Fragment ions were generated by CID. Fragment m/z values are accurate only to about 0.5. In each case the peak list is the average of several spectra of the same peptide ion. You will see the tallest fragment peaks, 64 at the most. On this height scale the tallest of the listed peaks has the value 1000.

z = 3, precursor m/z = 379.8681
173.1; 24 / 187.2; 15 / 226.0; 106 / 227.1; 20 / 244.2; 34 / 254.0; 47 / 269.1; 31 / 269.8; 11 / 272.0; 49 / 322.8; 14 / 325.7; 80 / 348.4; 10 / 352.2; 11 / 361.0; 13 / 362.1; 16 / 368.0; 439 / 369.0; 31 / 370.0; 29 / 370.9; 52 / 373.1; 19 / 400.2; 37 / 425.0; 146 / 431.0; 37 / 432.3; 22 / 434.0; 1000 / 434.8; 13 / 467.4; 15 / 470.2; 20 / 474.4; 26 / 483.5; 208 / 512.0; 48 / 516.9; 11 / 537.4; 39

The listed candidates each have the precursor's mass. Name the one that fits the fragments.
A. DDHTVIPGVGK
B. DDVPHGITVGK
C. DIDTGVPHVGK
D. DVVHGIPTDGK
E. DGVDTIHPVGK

E = DGVDTIHPVGK.

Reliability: secure, 99%
Annotation: 434.0 -> y(8)²⁺, 483.5 -> y(9)²⁺, 425.0 -> y(8)-H2O²⁺, 325.7 -> y(6)²⁺, 272.0 -> b(3), 512.0 -> y(10)²⁺, 537.4 -> y(5), 400.2 -> y(4), 244.2 -> a(3), 269.1 -> y(5)²⁺, 173.1 -> b(2), 470.2 -> b(5)-H2O